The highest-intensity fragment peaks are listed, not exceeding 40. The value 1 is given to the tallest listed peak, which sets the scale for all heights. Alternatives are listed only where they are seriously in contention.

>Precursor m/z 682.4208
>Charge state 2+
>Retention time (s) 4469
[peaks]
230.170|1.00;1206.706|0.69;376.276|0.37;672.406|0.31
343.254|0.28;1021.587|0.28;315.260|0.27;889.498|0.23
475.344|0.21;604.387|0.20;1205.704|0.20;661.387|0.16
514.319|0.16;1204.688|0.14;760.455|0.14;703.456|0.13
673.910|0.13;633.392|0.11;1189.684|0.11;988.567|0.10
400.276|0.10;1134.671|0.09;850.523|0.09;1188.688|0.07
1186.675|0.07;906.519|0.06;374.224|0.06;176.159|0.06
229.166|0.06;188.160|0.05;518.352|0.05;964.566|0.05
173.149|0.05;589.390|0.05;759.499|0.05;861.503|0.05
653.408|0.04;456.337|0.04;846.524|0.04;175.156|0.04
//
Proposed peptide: [TMT6plex]-IGNFVEVK[TMT6plex]
Conf.: very high
Alternatives: n/a
Modifications: a TMT 6/10/11-plex tag on the N-terminus and a TMT 6/10/11-plex tag on K8 | Chemical formula: C58[13C]8H108N12[15N]2O16 | Calculated monoisotopic mass: 1362.8277 Da | Intensity explained: 63% | Bonds covered: 7 of 7 | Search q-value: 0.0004 | Species: Synechococcus elongatus | Order taken from the database: none
Interpreted peaks:
m/z 376.276: y(1)
m/z 475.344: y(2)
m/z 604.387: y(3)
m/z 703.456: y(4)
m/z 850.523: y(5)
m/z 964.566: y(6)
m/z 1021.587: y(7)
m/z 343.254: b(1)
m/z 400.276: b(2)
m/z 514.319: b(3)
m/z 661.387: b(4)
m/z 760.455: b(5)
m/z 889.498: b(6)
m/z 988.567: b(7)
m/z 315.260: a(1)
m/z 633.392: a(4)
m/z 861.503: a(6)
m/z 673.910: prec-NH3^2
m/z 230.170: intact tag

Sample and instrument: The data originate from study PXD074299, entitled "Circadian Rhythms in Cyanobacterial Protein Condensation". The sample was sourced from Synechococcus elongatus PCC 7942 = FACHB-805. Sample details: strain: PCC 7942; time: dusk; extract: soluble supernatant fraction. Peptides were produced with trypsin as the protease. MS2 spectra: HCD, acquired on Orbitrap Fusion Lumos.